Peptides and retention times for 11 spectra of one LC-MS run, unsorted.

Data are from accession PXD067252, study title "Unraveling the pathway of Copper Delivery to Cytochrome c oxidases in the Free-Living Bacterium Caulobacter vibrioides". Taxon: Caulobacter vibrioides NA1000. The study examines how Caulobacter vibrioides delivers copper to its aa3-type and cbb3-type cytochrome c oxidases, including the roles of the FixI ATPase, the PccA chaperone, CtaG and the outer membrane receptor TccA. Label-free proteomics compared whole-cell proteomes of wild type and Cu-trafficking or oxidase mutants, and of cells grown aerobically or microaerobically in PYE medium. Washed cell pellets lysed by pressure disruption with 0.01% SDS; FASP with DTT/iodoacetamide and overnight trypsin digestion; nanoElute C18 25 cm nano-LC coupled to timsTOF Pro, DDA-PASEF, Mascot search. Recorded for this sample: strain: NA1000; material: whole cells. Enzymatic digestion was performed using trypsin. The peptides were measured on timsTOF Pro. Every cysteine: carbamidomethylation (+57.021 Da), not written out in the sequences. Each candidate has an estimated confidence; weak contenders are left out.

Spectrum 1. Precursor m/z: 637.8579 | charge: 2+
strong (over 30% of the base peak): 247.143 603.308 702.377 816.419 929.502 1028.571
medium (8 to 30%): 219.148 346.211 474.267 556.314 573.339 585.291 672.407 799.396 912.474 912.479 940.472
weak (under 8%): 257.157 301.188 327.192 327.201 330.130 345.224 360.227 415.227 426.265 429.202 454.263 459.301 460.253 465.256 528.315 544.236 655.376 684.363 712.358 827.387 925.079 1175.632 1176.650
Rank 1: VFVLNVEEAVR
Estimated probability: 0.99
Other candidates: none close
Explained peaks:
y8	929.502
y7	816.419
y5	603.308
y9	1028.571
y6	702.377
b2	247.143
b3	346.211
y4	474.267
a2	219.148
y7-NH3	799.396
b8-H2O	912.479
b5	573.339
b5-NH3	556.314
b6	672.407
y3	345.224
int(VLN)	327.201
y6-H2O	684.363
int(FVL)	360.227
y10	1175.632
b6-NH3	655.376
b4	459.301
y8^2+	465.256
int(EEA)	330.130
Eluted at 39.4 min

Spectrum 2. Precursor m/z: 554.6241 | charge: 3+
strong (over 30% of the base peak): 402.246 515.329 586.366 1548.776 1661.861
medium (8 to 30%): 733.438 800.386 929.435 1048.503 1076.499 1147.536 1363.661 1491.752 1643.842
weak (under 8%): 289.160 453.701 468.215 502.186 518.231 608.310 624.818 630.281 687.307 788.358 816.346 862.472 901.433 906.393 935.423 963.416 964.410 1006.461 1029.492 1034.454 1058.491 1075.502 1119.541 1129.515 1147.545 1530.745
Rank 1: LGKDRDDEFAILNR
Estimated probability: 0.99
Other candidates: none close
Explained peaks:
parent	1661.861
y13	1548.776
y5	586.366
y4	515.329
y3	402.246
b10	1147.536
b9	1076.499
y12	1491.752
a9	1048.503
b8	929.435
b7	800.386
y11	1363.661
y6	733.438
a8	901.433
y2	289.160
a10	1119.541
y7	862.472
b9-H2O	1058.491
y9-NH3	1075.502
y10^2+	624.818
b10-H2O	1129.515
int(DRDD)	502.186
Eluted at 31.2 min

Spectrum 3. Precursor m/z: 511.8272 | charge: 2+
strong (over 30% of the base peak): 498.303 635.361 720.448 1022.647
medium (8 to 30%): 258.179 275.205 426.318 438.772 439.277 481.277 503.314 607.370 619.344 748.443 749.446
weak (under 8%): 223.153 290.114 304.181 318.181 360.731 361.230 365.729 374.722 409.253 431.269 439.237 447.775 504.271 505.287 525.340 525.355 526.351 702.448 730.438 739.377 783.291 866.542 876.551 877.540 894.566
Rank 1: RLLDHLKK
Estimated probability: 0.98
Other candidates: none close
Explained peaks:
parent	1022.647
b4	498.303
b5	635.361
a6	720.448
b4-NH3	481.277
b6	748.443
y2	275.205
parent-NH3^2+	503.314
b7^2+	438.772
y2-NH3	258.179
y7	866.542
b5^2+	318.181
b6^2+	374.722
y4	525.355
b7	876.551
b6-H2O	730.438
b6-H2O^2+	365.729
Eluted at 18.9 min

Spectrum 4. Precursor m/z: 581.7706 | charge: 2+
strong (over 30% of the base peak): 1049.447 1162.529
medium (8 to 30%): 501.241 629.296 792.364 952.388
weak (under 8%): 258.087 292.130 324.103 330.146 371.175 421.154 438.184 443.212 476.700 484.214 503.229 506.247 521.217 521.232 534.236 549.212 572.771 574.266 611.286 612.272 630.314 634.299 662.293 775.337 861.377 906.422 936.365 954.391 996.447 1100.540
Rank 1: IPCYQPNDR
Estimated probability: 0.99
Other candidates: none close
Explained peaks:
y8	1049.447
parent	1162.529
y6	792.364
y4	501.241
y7	952.388
y5	629.296
int(PCYQ)	549.212
int(PCY)	421.154
b5	662.293
y5-H2O	611.286
y7^2+	476.700
y4-NH3	484.214
y5-NH3	612.272
b4	534.236
y6-NH3	775.337
int(CY)	324.103
int(YQ)	292.130
b3	371.175
a5	634.299
Eluted at 21.0 min

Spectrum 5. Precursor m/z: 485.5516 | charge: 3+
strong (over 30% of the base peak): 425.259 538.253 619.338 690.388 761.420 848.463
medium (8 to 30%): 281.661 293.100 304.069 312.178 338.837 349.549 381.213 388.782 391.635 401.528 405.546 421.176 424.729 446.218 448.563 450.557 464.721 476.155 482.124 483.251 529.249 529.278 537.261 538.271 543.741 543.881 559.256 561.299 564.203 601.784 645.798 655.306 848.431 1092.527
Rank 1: M[Oxidation]SEQDSAAGHLHR
Estimated probability: 0.99
Other candidates: none close
Explained peaks:
y6	690.388
y5	619.338
y7	761.420
y8	848.463
y3	425.259
y8^2+	424.729
y12-NH3^2+	645.798
y2	312.178
y4^2+	281.661
y10-H2O^2+	537.261
y11-H2O^2+	601.784
y7^2+	381.213
Eluted at 13.4 min

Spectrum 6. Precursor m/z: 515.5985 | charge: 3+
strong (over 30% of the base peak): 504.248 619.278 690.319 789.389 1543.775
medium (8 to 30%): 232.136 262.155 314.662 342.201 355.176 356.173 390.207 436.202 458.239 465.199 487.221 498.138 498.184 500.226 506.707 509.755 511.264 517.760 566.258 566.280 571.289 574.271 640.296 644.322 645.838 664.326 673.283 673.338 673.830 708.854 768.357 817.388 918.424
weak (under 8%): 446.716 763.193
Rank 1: KAPTHEIQEGVAAGH
Estimated probability: 0.99
Other candidates: none close
Explained peaks:
y8	768.357
y6	511.264
y4	355.176
y7	640.296
y14^2+	708.854
y11^2+	574.271
y13^2+	673.338
b9^2+	517.760
y13-H2O^2+	664.326
Eluted at 17.0 min

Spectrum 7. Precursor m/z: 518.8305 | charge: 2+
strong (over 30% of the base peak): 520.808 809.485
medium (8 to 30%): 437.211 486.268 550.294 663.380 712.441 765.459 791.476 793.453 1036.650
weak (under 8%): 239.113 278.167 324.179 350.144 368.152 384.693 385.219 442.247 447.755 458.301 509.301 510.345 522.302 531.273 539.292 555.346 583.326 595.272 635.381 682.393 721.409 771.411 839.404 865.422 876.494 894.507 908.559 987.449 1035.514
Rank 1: KVPTTHILK
Estimated probability: 0.95
Other candidates: none close
Explained peaks:
y7	809.485
parent	1036.650
int(PTTHI)	550.294
int(PTTHIL)	663.380
y6	712.441
y7-H2O	791.476
y8	908.559
b6-NH3^2+	324.179
y4	510.345
b5-H2O	509.301
Eluted at 18.9 min

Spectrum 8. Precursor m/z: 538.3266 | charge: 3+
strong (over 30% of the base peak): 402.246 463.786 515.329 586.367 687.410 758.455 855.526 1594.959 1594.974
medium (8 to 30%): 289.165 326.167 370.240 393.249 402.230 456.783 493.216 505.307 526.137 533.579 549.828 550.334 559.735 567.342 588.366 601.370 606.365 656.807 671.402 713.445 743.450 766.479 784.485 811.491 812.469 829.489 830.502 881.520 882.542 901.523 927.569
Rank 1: KKETILAAATAILNR
Estimated probability: 0.99
Other candidates: none close
Explained peaks:
y6	687.410
y4	515.329
y5	586.367
b8	855.526
y7	758.455
y3	402.246
b9^2+	463.786
b6	713.445
y8-NH3	812.469
y2	289.165
b10-H2O^2+	505.307
b7	784.485
b7-H2O	766.479
y8	829.489
b11^2+ M+1	550.334
b12^2+	606.365
b11^2+	549.828
y8-H2O	811.491
Eluted at 41.2 min

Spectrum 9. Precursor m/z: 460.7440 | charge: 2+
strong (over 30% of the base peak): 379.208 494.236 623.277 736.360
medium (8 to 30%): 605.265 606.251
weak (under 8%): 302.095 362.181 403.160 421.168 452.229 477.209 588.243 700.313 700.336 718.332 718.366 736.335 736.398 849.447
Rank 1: ALIEDGFR
Estimated probability: 0.99
Other candidates: none close
Explained peaks:
y5	623.277
y6	736.360
y3	379.208
y4	494.236
y5-H2O	605.265
y5-NH3	606.251
y4-NH3	477.209
y7	849.447
y3-NH3	362.181
parent-NH3^2+	452.229
Eluted at 31.1 min

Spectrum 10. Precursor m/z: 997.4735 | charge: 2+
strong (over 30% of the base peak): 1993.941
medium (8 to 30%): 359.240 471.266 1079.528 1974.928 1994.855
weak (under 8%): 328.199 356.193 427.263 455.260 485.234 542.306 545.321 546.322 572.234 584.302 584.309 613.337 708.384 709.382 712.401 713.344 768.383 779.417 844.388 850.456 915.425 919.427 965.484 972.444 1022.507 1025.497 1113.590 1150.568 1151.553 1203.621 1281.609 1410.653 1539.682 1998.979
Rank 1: VGAQVEEMAGGDAAYWAIR
Estimated probability: 0.99
Other candidates: none close
Explained peaks:
parent	1993.941
y10	1079.528
y3	359.240
b4	356.193
b9	915.425
b8	844.388
y11	1150.568
b10	972.444
b5	455.260
y5	708.384
y9	1022.507
y12	1281.609
b7	713.344
y4	545.321
y6	779.417
b6	584.302
y14	1539.682
y8	965.484
a4	328.199
y7	850.456
y13	1410.653
y17^2+	919.427
a5	427.263
Eluted at 39.1 min

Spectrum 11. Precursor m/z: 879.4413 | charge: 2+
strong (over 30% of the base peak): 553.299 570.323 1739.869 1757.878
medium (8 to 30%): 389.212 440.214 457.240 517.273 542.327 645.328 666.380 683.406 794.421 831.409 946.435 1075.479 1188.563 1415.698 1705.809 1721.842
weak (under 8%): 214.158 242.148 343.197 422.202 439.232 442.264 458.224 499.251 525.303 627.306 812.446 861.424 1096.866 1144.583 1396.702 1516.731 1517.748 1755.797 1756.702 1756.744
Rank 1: QITNLLEDWQQGGQK
Estimated probability: 0.99
Other candidates: none close
Explained peaks:
parent	1757.878
b5-NH3	553.299
b5	570.323
y9	1075.479
y10	1188.563
y8	946.435
y6	645.328
y5	517.273
y7	831.409
y4	389.212
b6-NH3	666.380
b4-NH3	440.214
b6	683.406
a5	542.327
y12	1415.698
b4	457.240
b2	242.148
b7	812.446
b3	343.197
a2	214.158
b4-H2O	439.232
y13	1516.731
int(ITNL)	442.264
Eluted at 39.9 min